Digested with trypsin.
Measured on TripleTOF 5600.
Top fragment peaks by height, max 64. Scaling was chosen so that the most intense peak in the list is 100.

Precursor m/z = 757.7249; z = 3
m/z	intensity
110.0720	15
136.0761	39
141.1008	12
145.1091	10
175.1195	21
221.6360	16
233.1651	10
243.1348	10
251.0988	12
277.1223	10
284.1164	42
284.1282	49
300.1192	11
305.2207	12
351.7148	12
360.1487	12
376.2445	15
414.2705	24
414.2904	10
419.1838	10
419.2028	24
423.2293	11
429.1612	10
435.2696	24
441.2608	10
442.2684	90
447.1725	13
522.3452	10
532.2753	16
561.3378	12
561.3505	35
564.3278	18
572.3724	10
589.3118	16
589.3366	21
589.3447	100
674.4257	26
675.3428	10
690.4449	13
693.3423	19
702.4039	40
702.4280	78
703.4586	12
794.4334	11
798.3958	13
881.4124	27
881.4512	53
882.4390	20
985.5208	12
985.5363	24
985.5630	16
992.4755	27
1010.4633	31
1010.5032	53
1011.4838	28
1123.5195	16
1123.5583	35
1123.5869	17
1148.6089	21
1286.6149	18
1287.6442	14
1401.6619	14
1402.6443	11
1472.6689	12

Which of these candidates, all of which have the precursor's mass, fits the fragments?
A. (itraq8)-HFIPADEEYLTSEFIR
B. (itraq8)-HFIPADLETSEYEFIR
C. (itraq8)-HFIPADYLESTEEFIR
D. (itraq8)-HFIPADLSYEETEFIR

Answer: C, (itraq8)-HFIPADYLESTEEFIR. b and y ions matched to peaks: 12 for A, 12 for B, 16 for C and 12 for D.

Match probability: 99%
Peak assignments: {"442.2684": "b1", "702.4280": "b3", "881.4512": "y7", "136.0761": "Imm-Y", "561.3505": "a2", "1123.5583": "y9", "1010.4633": "y8", "992.4755": "b14^2", "674.4257": "a3", "414.2705": "a1", "985.5363": "b6", "435.2696": "y3", "1148.6089": "b7", "175.1195": "y1", "589.3366": "b2", "1286.6149": "y10", "221.6360": "b1^2", "110.0720": "Imm-H", "1401.6619": "y11", "447.1725": "int(ESTE)", "1472.6689": "y12", "351.7148": "b3^2", "675.3428": "y5-H2O", "243.1348": "int(LE)"}